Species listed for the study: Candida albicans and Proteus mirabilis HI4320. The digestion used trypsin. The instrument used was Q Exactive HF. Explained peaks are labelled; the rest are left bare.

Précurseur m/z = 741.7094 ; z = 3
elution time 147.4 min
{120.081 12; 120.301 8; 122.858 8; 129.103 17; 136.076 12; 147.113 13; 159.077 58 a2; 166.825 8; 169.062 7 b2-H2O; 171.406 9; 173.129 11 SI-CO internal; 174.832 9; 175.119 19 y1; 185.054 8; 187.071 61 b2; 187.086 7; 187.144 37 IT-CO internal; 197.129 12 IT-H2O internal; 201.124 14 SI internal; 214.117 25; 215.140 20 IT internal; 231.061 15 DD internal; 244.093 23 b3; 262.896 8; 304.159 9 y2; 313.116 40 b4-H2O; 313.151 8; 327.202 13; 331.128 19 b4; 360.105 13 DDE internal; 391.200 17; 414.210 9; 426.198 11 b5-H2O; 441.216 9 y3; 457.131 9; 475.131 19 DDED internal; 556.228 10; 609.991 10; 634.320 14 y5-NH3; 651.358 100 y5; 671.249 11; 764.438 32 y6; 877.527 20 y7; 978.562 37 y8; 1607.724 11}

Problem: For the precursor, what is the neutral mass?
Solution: 2222.106 Da, from (m/z − 1.00728) × 3.

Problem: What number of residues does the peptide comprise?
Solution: Residue count: 20.

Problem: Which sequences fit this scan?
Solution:
1. DAGSITIDDEDITLLPLHER: 0.99

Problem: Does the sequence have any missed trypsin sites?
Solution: No.